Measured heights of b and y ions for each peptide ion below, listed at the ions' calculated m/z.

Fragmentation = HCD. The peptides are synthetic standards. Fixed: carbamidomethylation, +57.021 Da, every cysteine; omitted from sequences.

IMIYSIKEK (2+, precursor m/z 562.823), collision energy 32
- ion 147.113: 31 (y1)
- ion 245.132: 80 (b2)
- ion 276.155: 7 (y2)
- ion 358.216: 7 (b3)
- ion 404.250: 18 (y3)
- ion 440.761: 16 (y7++)
- ion 506.281: 13 (y8++)
- ion 517.334: 8 (y4)
- ion 521.279: 4 (b4)
- ion 604.366: 37 (y5)
- ion 767.430: 80 (y6)
- ion 880.514: 100 (y7)
- ion 1011.554: 34 (y8)

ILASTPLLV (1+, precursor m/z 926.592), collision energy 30
- ion 227.175: 31 (b2)
- ion 231.170: 25 (y2)
- ion 298.213: 21 (b3)
- ion 344.254: 4 (y3)
- ion 385.245: 5 (b4)
- ion 441.307: 100 (y4)
- ion 486.292: 7 (b5)
- ion 542.355: 8 (y5)
- ion 583.345: 9 (b6)
- ion 696.429: 6 (b7)
- ion 809.513: 3 (b8)

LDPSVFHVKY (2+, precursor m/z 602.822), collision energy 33
- ion 182.081: 14 (y1)
- ion 229.118: 20 (b2)
- ion 310.176: 22 (y2)
- ion 396.724: 1 (y6++)
- ion 409.245: 5 (y3)
- ion 440.240: 2 (y7++)
- ion 488.766: 100 (y8++)
- ion 546.303: 15 (y4)
- ion 693.372: 20 (y5)
- ion 792.440: 13 (y6)
- ion 879.472: 29 (y7)
- ion 976.525: 37 (y8)
- ion 1091.552: 4 (y9)

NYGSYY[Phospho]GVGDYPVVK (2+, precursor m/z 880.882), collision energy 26
- ion 147.113: 10 (y1)
- ion 246.181: 36 (y2)
- ion 278.114: 74 (b2)
- ion 335.135: 17 (b3)
- ion 422.167: 15 (b4)
- ion 442.302: 74 (y4)
- ion 605.366: 68 (y5)
- ion 670.302: 16 (y11++)
- ion 713.818: 13 (y12++)
- ion 742.329: 16 (y13++)
- ion 777.414: 92 (y7)
- ion 823.861: 33 (y14++)
- ion 828.260: 15 (b6)
- ion 933.504: 100 (y9)
- ion 1176.534: 70 (y10)
- ion 1339.597: 50 (y11)
- ion 1426.629: 32 (y12)
- ion 1483.651: 99 (y13)

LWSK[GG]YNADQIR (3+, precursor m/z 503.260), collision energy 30
- ion 175.119: 21 (y1)
- ion 266.148: 1 (y4++)
- ion 288.203: 14 (y2)
- ion 300.171: 42 (b2)
- ion 301.666: 2 (y5++)
- ion 387.203: 4 (b3)
- ion 396.706: 1 (b5++)
- ion 416.262: 48 (y3)
- ion 440.220: 1 (y7++)
- ion 489.246: 1 (b7++)
- ion 531.289: 82 (y4)
- ion 561.289: 19 (y8++)
- ion 602.326: 81 (y5)
- ion 604.805: 51 (y9++)
- ion 629.341: 2 (b4)
- ion 697.844: 22 (y10++)
- ion 716.369: 73 (y6)
- ion 792.404: 5 (b5)
- ion 879.432: 100 (y7)
- ion 906.447: 1 (b6)
- ion 1121.570: 4 (y8)
- ion 1208.602: 3 (y9)

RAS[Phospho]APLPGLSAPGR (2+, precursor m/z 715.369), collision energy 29
- ion 175.119: 12 (y1)
- ion 228.146: 42 (b2)
- ion 329.193: 28 (y3)
- ion 395.144: 9 (b3)
- ion 400.230: 9 (y4)
- ion 466.181: 17 (b4)
- ion 487.262: 9 (y5)
- ion 601.800: 41 (y12++)
- ion 657.368: 100 (y7)
- ion 676.318: 42 (b6)
- ion 754.421: 49 (y8)
- ion 943.476: 5 (b9)
- ion 964.557: 93 (y10)
- ion 1035.595: 69 (y11)
- ion 1101.545: 9 (b11)
- ion 1202.593: 26 (y12)
- ion 1255.620: 5 (b13)

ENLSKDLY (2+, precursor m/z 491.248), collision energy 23
- ion 182.081: 100 (y1)
- ion 244.093: 18 (b2)
- ion 295.165: 4 (y2)
- ion 357.177: 4 (b3)
- ion 369.705: 8 (y6++)
- ion 400.711: 2 (b7++)
- ion 426.727: 3 (y7++)
- ion 538.287: 15 (y4)
- ion 625.319: 56 (y5)
- ion 687.331: 4 (b6)
- ion 738.403: 29 (y6)
- ion 800.415: 22 (b7)
- ion 852.446: 2 (y7)

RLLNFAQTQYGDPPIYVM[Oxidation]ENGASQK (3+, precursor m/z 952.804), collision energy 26
- ion 147.113: 5 (y1)
- ion 362.203: 8 (y3)
- ion 383.277: 4 (b3)
- ion 472.769: 3 (b8++)
- ion 490.262: 4 (y5)
- ion 497.319: 4 (b4)
- ion 604.305: 5 (y6)
- ion 618.330: 8 (b10++)
- ion 644.388: 6 (b5)
- ion 676.829: 4 (y12++)
- ion 704.354: 4 (b12++)
- ion 715.425: 10 (b6)
- ion 725.356: 100 (y13++)
- ion 733.348: 3 (y7)
- ion 843.484: 18 (b7)
- ion 880.383: 12 (y8)
- ion 944.531: 5 (b8)
- ion 979.451: 10 (y9)
- ion 1072.590: 18 (b9)
- ion 1142.515: 16 (y10)
- ion 1255.599: 3 (y11)
- ion 1292.675: 4 (b11)
- ion 1352.651: 13 (y12)
- ion 1407.702: 69 (b12)
- ion 1449.704: 19 (y13)
- ion 1621.753: 4 (y15)
- ion 1784.816: 3 (y16)

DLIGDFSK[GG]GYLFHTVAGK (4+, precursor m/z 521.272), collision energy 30
- ion 138.089: 2 (y3++)
- ion 147.113: 17 (y1)
- ion 204.134: 21 (y2)
- ion 229.118: 97 (b2)
- ion 275.171: 26 (y3)
- ion 306.677: 19 (y6++)
- ion 342.202: 9 (b3)
- ion 374.240: 13 (y4)
- ion 380.211: 21 (y7++)
- ion 399.224: 3 (b4)
- ion 436.753: 18 (y8++)
- ion 474.589: 10 (y12+++)
- ion 475.287: 31 (y5)
- ion 518.285: 10 (y9++)
- ion 523.612: 47 (y13+++)
- ion 546.795: 79 (y10++)
- ion 561.954: 39 (y14+++)
- ion 580.962: 85 (y15+++)
- ion 612.346: 43 (y6)
- ion 618.656: 88 (y16+++)
- ion 667.864: 42 (y11++)
- ion 711.380: 74 (y12++)
- ion 759.415: 36 (y7)
- ion 784.915: 40 (y13++)
- ion 842.428: 33 (y14++)
- ion 870.939: 100 (y15++)
- ion 1035.562: 6 (y9)
- ion 1092.584: 23 (y10)